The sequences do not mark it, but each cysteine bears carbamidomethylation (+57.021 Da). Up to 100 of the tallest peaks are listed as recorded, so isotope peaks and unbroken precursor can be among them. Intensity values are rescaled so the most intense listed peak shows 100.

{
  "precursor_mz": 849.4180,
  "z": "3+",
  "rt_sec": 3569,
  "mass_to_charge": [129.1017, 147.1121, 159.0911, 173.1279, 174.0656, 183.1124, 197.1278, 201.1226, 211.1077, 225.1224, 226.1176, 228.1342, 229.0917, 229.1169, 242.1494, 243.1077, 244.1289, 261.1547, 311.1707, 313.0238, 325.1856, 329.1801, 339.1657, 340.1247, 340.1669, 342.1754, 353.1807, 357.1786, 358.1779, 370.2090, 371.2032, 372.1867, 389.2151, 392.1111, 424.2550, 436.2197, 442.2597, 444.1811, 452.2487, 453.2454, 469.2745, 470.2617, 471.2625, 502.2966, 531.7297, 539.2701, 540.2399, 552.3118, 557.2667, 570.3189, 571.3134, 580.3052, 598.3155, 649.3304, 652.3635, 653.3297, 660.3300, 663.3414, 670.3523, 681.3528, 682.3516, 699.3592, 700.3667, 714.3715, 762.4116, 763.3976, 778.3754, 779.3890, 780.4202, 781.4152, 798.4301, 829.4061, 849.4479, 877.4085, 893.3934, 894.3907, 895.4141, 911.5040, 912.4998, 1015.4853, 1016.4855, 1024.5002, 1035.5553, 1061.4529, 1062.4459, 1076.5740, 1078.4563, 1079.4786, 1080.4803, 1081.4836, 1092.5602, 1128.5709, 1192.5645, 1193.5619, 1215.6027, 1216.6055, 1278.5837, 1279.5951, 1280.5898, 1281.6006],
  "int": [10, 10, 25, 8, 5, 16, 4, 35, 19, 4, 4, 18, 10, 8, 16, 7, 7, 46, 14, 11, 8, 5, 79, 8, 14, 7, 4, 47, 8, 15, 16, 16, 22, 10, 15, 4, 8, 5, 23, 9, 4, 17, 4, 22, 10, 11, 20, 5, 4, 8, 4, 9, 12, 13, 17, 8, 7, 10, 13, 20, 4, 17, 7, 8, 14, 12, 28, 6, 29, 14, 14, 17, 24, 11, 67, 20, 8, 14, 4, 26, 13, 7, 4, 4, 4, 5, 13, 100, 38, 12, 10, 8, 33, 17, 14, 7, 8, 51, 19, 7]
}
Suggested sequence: EVQLQTVINNQSLWDEM(ox)LQNK (0.99)
Mods: oxidation on M17; Precursor error: -6.3 ppm; Matched intensity: 77%; Neutral mass: 2545.232 Da; Stretches of unproven order: E1-V2, N9-Q11
Explained peaks: 129.1017: y1-H2O | 147.1121: y1 | 159.0911: imm. W | 201.1226: a2 | 211.1077: b2-H2O | 228.1342: int. VQ | 229.0917: int. NN | 229.1169: b2 | 242.1494: int. QL | 243.1077: int. NQ | 244.1289: y2-NH3 | 261.1547: y2 | 329.1801: a3 | 339.1657: b3-H2O | 340.1669: b3-H2O isotope | 342.1754: int. INN | 357.1786: b3 | 370.2090: int. QLQ | 371.2032: y3-H2O | 372.1867: y3-NH3 | 389.2151: y3 | 392.1111: int. DEM(ox) | 444.1811: int. NNQS | 452.2487: b4-H2O | 469.2745: int. VQLQ | 470.2617: b4 | 471.2625: b4 isotope | 502.2966: y4 | 531.7297: y8-NH3^2+ | 540.2399: y8^2+ | 570.3189: a5 | 580.3052: b5-H2O | 598.3155: b5 | 649.3304: y5 | 681.3528: b6-H2O | 682.3516: b6-H2O isotope | 699.3592: b6 | 700.3667: b6 isotope | 714.3715: y6-CH4SO | 778.3754: y6 | 780.4202: b7-H2O | 798.4301: b7 | 829.4061: y7-CH4SO | 893.3934: y7 | 894.3907: y7 isotope | 911.5040: b8 | 912.4998: b8 isotope | 1015.4853: y8-CH4SO | 1016.4855: y8-CH4SO isotope | 1061.4529: y8-H2O | 1079.4786: y8 | 1080.4803: y8 isotope | 1081.4836: y8 2nd isotope | 1128.5709: y9-CH4SO | 1192.5645: y9 | 1193.5619: y9 isotope | 1215.6027: y10-CH4SO | 1216.6055: y10-CH4SO isotope | 1279.5951: y10 | 1280.5898: y10 isotope | 1281.6006: y10 2nd isotope

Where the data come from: The material is from Homo sapiens. Digestion enzyme: trypsin. Fragmentation mode: HCD.